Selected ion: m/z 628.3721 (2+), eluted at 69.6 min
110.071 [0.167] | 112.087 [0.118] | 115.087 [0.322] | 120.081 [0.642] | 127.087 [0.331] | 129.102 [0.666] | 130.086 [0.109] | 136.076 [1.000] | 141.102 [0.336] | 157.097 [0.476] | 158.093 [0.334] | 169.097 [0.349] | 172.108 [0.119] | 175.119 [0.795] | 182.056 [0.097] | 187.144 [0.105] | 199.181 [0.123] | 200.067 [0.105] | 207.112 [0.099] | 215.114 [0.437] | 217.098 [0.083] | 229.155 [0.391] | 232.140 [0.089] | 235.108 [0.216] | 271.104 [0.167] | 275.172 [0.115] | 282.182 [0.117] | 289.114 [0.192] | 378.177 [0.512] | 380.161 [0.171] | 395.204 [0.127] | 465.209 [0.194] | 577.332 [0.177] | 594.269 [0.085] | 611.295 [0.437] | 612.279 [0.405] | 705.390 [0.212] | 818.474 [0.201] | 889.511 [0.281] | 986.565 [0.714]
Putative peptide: [+43.0058]-LLPALQSTITR
ID confidence: 0.99
Modifications: carbamylation on the N-terminus | Theoretical neutral mass: 1254.7296 Da | Error: +0.0 ppm | Explained intensity: 35% | Bonds covered: 7 of 10 | Order not fixed by the main ion series: S7-T10
Identified fragments:
175.119  y1
986.565  y9
129.102  a1
157.097  b1
158.093  y1-NH3
889.511  y8
705.390  y6
818.474  y7
577.332  y5
112.087  R-NH3 immonium
282.182  int. LPA

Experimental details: The sample originates from Homo sapiens. The sample: clinical group: histologically normal; time: adult; material: monocytes; extract: basic reversed-phase peptide fractionation; method: basic reversed-phase fractionation, LTQ Orbitrap Velos; fraction: 03. Cleavage enzyme: trypsin. Ion dissociation was performed by HCD.